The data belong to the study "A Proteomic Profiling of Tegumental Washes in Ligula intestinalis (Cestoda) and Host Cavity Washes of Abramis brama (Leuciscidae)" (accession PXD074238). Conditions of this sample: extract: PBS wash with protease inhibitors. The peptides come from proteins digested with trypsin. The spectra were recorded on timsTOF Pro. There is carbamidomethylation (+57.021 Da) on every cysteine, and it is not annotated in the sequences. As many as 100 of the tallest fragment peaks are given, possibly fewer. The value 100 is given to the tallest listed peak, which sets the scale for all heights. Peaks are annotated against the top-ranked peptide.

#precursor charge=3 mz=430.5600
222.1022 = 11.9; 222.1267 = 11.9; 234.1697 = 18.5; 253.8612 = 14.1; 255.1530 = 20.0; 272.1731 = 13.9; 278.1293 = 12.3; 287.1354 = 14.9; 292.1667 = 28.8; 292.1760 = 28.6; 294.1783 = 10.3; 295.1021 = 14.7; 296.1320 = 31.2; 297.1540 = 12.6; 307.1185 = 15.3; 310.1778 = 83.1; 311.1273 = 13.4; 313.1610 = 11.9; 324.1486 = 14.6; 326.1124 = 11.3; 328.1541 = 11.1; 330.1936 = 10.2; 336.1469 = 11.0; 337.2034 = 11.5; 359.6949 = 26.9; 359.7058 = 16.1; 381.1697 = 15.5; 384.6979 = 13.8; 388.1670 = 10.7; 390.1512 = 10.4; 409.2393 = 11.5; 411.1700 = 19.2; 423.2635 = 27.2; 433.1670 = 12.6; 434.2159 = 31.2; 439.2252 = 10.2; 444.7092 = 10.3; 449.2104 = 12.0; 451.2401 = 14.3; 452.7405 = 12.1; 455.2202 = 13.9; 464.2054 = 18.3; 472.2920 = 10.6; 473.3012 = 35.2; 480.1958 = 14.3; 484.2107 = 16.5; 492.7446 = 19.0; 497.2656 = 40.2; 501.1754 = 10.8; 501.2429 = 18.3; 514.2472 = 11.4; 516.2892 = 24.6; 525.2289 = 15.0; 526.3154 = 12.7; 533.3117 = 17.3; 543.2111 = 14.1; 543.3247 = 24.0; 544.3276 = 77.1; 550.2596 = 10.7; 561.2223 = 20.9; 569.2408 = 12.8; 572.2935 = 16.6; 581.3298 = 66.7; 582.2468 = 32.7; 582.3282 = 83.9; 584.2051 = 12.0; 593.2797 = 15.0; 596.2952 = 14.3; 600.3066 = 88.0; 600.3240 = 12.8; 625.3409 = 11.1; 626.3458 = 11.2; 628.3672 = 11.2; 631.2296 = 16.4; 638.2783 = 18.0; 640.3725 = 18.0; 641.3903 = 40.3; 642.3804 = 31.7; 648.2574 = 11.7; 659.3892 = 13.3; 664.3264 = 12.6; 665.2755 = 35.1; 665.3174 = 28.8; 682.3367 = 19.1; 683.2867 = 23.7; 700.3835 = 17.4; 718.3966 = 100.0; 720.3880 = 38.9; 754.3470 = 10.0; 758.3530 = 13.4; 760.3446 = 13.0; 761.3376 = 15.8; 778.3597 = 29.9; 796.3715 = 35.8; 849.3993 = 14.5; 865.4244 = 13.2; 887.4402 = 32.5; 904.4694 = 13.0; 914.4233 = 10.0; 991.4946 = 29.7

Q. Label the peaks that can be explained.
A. 310.18 y_2, 423.26 y_3, 581.33 y_5, 718.40 y_6, 359.69 y_6²⁺, 904.47 y_7, 452.74 y_7²⁺, 991.49 y_8, 572.29 b_5, 434.22 b_8²⁺, 292.17 y_2-H2O, 700.38 y_6-H2O, 887.44 y_7-NH3, 849.40 b_8-H2O, 381.17 internal WHG, 388.17 internal NSW

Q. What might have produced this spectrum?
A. {"ALNSWHGTIYK": "99%"}

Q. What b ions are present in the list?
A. b5 and b8.

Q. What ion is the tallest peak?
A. The identity of the m/z 718.3966 peak is y_6: the last 6 residues (HGTIYK), charge 1+.

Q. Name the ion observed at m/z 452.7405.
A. The peak at m/z 452.7405 comes from y_7²⁺, that is, the last 7 residues (WHGTIYK), charge 2+.